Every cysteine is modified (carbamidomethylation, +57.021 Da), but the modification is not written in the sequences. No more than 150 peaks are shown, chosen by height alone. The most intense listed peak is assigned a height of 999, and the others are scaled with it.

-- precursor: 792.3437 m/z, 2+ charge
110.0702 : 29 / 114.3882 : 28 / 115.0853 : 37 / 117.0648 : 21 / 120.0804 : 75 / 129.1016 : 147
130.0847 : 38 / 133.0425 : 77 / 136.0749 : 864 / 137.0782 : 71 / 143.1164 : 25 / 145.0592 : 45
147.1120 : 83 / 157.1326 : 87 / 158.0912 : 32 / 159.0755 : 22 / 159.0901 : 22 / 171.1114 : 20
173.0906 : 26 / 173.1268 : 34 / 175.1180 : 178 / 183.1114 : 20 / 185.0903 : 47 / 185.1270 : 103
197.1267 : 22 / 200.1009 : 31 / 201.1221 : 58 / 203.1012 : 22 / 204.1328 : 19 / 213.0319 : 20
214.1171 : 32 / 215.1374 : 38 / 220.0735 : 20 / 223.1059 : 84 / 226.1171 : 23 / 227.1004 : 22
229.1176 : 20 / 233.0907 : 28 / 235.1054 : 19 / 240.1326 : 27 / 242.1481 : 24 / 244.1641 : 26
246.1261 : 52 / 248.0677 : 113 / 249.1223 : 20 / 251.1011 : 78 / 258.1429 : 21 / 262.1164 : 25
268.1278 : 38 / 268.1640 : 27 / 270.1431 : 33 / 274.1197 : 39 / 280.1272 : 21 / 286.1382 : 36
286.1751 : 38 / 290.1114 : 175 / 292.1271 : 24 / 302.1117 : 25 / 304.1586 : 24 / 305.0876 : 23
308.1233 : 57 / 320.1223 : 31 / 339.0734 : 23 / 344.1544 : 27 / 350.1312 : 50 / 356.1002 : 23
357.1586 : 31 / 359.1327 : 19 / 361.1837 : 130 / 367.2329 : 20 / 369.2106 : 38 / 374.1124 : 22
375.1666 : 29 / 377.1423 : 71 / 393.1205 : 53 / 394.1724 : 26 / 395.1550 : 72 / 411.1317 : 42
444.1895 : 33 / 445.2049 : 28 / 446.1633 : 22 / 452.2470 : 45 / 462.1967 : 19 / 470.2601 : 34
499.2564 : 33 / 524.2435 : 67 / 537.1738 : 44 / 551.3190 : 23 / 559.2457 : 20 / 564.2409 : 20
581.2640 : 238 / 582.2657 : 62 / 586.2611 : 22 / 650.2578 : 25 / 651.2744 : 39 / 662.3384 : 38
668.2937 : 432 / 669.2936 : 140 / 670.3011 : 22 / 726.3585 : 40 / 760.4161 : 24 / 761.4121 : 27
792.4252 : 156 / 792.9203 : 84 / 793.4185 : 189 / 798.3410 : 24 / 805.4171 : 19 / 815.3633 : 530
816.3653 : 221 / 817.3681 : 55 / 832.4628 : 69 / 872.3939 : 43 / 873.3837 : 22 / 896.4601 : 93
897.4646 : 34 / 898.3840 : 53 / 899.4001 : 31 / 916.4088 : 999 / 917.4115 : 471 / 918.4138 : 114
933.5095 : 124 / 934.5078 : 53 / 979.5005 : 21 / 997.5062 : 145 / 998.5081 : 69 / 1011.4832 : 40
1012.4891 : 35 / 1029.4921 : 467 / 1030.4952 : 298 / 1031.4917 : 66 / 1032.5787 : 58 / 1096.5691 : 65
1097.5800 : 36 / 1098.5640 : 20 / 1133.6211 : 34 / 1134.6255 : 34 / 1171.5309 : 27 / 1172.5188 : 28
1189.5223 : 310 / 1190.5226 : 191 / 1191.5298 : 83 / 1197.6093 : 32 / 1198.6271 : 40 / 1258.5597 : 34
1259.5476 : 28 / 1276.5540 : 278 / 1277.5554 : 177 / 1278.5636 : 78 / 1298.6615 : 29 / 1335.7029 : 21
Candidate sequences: {"GSYSCLTFSGYGER": "99%"}
Theoretical neutral mass: 1582.6722 Da; Bond coverage: 12 of 13; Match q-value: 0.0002; Observed mass: 1582.673 Da; Residues whose order the peaks leave open: G1-S2
Peak labels: 117.0648 a2, 120.0804 Imm-F, 133.0425 Imm-C(cam), 136.0749 Imm-Y, 137.0782 Imm-Y 13C, 145.0592 b2, 158.0912 y1-NH3, 175.1180 y1, 197.1267 internal-LT-H2O, 215.1374 internal-LT, 220.0735 internal-SC-CO, 223.1059 internal-SY-CO, 233.0907 internal-SY-H2O, 235.1054 internal-FS, 246.1261 internal-CL-CO, 248.0677 internal-SC, 249.1223 internal-TF, 251.1011 internal-SY, 274.1197 internal-CL, 280.1272 a3, 290.1114 b3-H2O, 292.1271 internal-FSG, 304.1586 y2, 308.1233 b3, 344.1544 y3-NH3, 350.1312 internal-YGE, 357.1586 internal-CLT-H2O, 361.1837 y3, 375.1666 internal-CLT, 377.1423 b4-H2O, 393.1205 internal-YSC-H2O, 395.1550 b4, 411.1317 internal-YSC, 462.1967 internal-SCLT, 524.2435 y4, 537.1738 b5-H2O, 564.2409 y5-NH3, 581.2640 y5, 582.2657 y5 13C, 586.2611 y10-H2O²⁺, 650.2578 b6-H2O, 651.2744 y6-NH3, 668.2937 y6, 669.2936 y6 13C, 670.3011 y6 13C2, 798.3410 y7-NH3, 815.3633 y7, 816.3653 y7 13C, 817.3681 y7 13C2, 916.4088 y8, 917.4115 y8 13C, 918.4138 y8 13C2, 1011.4832 y9-H2O, 1012.4891 y9-H2O 13C, 1029.4921 y9, 1030.4952 y9 13C, 1031.4917 y9 13C2, 1189.5223 y10, 1190.5226 y10 13C, 1191.5298 y10 13C2, 1276.5540 y11, 1277.5554 y11 13C, 1278.5636 y11 13C2

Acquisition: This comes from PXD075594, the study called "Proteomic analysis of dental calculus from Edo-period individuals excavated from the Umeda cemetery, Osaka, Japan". Palaeoproteomic analysis of dental calculus from premodern commoners buried in an urban cemetery, used to identify dietary proteins and assess the accessibility of food items. Calculus from each individual was extracted separately, and EDTA and pellet fractions were analysed by LC-MS/MS alongside bone collagen stable isotope analysis. Calculus (<10 mg) decalcified with EDTA (Tryps-IN protocol); EDTA supernatant and washed pellet fractions digested with trypsin and Lys-C, C18 StageTip cleanup; LC-MS/MS on Orbitrap Q Exactive Plus. Recorded for this sample: organism: Homo sapiens; material: dental calculus (archaeological). Enzyme used for proteolysis: trypsin. Instrument used: Q Exactive Plus. Fragmentation used: HCD.